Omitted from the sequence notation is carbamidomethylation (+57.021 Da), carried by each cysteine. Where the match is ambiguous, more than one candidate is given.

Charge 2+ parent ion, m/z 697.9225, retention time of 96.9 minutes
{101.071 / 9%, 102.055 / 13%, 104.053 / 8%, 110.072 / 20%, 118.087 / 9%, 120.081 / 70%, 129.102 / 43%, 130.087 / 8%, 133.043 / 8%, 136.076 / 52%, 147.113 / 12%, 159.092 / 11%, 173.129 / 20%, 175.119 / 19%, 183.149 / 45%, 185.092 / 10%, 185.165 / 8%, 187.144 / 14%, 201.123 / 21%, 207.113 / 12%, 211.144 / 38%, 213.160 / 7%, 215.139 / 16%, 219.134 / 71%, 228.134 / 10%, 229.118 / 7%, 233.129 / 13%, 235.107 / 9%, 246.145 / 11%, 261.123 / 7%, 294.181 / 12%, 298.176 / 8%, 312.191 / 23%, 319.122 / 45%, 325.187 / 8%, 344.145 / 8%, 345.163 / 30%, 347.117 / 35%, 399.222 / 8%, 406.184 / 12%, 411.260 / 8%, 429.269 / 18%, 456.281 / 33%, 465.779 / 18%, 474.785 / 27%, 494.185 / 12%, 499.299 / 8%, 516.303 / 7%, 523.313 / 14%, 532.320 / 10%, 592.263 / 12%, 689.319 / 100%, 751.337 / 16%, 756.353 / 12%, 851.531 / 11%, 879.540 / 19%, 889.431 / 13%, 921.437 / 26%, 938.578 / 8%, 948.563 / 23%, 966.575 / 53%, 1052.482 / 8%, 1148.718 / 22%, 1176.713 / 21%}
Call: QTLRPIGISPITV
Probability correct: 99%
Modified residues: none
Elemental formula: C63H111N17O18
Theoretical neutral mass: 1393.8293 Da
Error: +0.8 ppm
Matched intensity: 32%
Bond coverage: 6 of 12
From protein: G domain-containing protein (NEMVEDRAFT_v1g218210, A7SVQ4)
Protein's organism: Nematostella vectensis
Cleavage: one end was not made by the enzyme
Fragment annotation: 101.07 is a1 | 118.09 is y1 | 201.12 is y2-H2O | 219.13 is y2 | 294.18 is PIT-H2O internal | 298.18 is ISP internal | 312.19 is PIT internal | 325.19 is b3-H2O | 399.22 is SPIT internal | 411.26 is y4-H2O | 429.27 is y4 | 474.79 is b9-H2O++ | 499.30 is b4 | 516.30 is y5 | 523.31 is b10-H2O++ | 532.32 is b10++ | 879.54 is b8 | 938.58 is a9 | 948.56 is b9-H2O | 966.58 is b9 | 1148.72 is a11 | 1176.71 is b11

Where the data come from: The material is from Nematostella vectensis. Protein digestion was performed with trypsin. The fragmentation method was HCD, and the measurements were made on Q Exactive.